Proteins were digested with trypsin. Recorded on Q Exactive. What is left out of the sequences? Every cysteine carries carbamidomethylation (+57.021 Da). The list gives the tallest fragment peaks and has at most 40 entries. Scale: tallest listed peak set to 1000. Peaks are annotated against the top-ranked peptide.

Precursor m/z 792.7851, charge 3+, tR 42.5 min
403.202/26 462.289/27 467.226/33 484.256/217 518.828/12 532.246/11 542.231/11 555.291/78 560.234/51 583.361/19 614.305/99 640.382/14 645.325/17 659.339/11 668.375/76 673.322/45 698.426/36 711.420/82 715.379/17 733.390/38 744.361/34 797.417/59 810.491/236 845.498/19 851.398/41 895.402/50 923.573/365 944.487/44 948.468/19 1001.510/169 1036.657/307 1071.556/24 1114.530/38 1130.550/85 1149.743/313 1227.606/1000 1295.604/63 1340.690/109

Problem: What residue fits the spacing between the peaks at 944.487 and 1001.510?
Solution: The two peaks differ by 57.023; this matches glycine (G), residue mass 57.021.

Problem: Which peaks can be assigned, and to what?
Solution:
ion	m/z
b10++	462.289
y4-NH3	467.226
y4	484.256
b11++	518.828
y5	555.291
int(PEGFE)	560.234
b6	583.361
y11++	614.305
b7	640.382
y6	668.375
int(PEGFEL)	673.322
b8	711.420
y7	797.417
b9	810.491
b10	923.573
y8	944.487
y9	1001.510
b11	1036.657
y10	1130.550
b12	1149.743
y11	1227.606
y12	1340.690

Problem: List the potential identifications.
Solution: KGALNVGAVLILPEGFELAPPDR, 99%

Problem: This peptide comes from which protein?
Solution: Cytochrome f (petA, P56771), residues 101 to 123; number of other genes with the same peptide: 1.

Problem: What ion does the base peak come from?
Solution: That's y11 at m/z 1227.606, in other words the last 11 residues (PEGFELAPPDR), charge 1+.